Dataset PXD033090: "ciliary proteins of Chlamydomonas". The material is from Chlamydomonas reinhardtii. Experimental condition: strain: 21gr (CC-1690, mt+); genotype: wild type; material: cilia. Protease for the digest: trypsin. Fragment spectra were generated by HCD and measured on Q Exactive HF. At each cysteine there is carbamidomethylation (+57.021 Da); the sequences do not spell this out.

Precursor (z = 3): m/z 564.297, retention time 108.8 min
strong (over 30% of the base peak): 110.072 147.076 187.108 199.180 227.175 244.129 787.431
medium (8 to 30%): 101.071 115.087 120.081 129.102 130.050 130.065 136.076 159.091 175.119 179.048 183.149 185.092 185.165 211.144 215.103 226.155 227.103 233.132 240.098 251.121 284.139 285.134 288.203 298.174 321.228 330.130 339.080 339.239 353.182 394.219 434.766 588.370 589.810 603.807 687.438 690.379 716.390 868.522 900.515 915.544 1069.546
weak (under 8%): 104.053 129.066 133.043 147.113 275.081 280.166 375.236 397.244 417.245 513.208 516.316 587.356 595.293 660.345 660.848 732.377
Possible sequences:
1) KPLPWNDAFHIQPQ (0.99)
Mods: none; Explained intensity: 39%; Backbone bonds with an ion: 7 of 13; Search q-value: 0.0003; Protein match: Tyrosine specific protein phosphatases domain-containing protein (CHLRE_07g325724v5, A0A2K3DJD8); Protein's organism: Chlamydomonas reinhardtii; Neutral mass: 1689.869 Da
Peaks accounted for: 244.129 -> y2, 110.072 -> imm(H), 147.076 -> y1, 120.081 -> imm(F), 603.807 -> b10++, 227.103 -> y2-NH3, 1069.546 -> b9, 321.228 -> b3-H2O, 339.239 -> b3, 101.071 -> imm(Q), 130.050 -> y1-NH3, 159.091 -> imm(W), 226.155 -> b2, 513.208 -> internal-PWND, 660.848 -> b11++ M+1, 129.066 -> y1-H2O, 595.293 -> b10-NH3++, 660.345 -> b11++